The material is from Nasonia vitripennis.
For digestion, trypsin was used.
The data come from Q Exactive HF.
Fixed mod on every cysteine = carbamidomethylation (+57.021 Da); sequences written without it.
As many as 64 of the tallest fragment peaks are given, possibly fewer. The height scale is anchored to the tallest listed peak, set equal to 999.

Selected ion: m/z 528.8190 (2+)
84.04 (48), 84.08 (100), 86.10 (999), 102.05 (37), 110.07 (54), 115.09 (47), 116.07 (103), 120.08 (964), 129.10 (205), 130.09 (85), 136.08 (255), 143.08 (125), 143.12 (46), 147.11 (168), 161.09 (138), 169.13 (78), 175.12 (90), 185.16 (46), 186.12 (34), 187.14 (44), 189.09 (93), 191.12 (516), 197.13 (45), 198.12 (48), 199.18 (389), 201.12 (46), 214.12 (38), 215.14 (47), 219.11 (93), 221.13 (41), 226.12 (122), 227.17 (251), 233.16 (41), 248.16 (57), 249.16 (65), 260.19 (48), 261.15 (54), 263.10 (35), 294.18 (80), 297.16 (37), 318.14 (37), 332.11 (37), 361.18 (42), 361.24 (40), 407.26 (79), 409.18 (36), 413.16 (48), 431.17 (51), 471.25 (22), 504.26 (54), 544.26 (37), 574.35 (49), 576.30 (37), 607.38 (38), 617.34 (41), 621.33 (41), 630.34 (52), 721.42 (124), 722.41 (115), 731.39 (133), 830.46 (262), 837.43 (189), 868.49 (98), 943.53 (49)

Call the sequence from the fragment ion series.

For precursor m/z 528.8190 and charge 2+: neutral mass 1055.623 Da.

y series from the C-terminal end, starting value H2O + H+ (19.018):
y1 147.11: +128.09 = K
y2 260.19: +113.08 = L/I
y4 504.26: +244.07 = a gap that could be D + E, or M(+15.99) + P
y5 617.34: +113.08 = L/I
y6 731.39: +114.05 = N
y7 830.46: +99.07 = V
y8 943.53: +113.07 = L/I
Remainder from the last y ion to MH+: 113.10 = L/I

What the steps support is LLVNL(244.07 Da)LK; they leave the rest open. L = Leu or Ile.

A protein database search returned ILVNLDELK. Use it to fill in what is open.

Gap 244.07 -> DE (244.070)
The peptide's calculated mass is 1055.623 Da.

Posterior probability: 0.99
Assigned peaks: immonium E-18 84.04; immonium K-17 84.08; immonium L/I 86.10; immonium E 102.05; y1-18 129.10; y1-17 130.09; y1 147.11; a2 199.18; b2 227.17; y2 260.19; y4 504.26; y5 617.34; y6 731.39; y7 830.46; y8 943.53
Probably co-isolated: STFFNVLTK [z=2] - b2 189.09; y2 248.16; y3 361.24; y5 574.35; y6 721.42; y7 868.49